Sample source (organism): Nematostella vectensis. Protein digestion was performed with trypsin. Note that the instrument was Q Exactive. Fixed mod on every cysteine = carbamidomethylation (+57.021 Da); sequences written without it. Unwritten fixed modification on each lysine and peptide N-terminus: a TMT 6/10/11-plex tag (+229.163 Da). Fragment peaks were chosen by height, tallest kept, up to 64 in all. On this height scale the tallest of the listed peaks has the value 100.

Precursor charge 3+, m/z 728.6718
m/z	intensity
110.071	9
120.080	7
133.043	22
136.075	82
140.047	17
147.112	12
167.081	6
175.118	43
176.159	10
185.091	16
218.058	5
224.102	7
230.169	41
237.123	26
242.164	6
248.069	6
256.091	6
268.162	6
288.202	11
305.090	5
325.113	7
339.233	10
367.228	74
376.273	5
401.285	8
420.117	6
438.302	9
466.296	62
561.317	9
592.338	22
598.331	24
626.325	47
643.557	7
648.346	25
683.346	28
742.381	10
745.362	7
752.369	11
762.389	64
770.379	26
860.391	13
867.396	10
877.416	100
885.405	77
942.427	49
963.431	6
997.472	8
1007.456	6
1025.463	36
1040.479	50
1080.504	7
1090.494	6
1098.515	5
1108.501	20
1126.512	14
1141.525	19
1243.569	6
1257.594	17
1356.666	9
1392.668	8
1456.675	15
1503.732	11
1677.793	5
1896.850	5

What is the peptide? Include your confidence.
HVCGSDGTTYDNSCLLR (prob. 99%)

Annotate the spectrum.
110.071 = imm(H); 133.043 = imm(C(cam)); 136.075 = imm(Y); 175.118 = y1; 218.058 = internal CG; 230.169 = cleaved tag; 248.069 = internal SC; 288.202 = y2; 305.090 = internal CGS; 339.233 = a1; 367.228 = b1; 401.285 = y3; 420.117 = internal CGSD; 438.302 = a2; 466.296 = b2; 561.317 = y4; 598.331 = a3; 626.325 = b3; 648.346 = y5; 683.346 = b4; 742.381 = a5; 745.362 = y6-NH3; 752.369 = b5-H2O; 762.389 = y6; 770.379 = b5; 860.391 = y7-NH3; 867.396 = b6-H2O; 877.416 = y7; 885.405 = b6; 942.427 = b7; 1025.463 = b8-H2O; 1040.479 = y8; 1126.512 = b9-H2O; 1141.525 = y9

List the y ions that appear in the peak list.
y1, y2, y3, y4, y5, y6, y7, y8 and y9.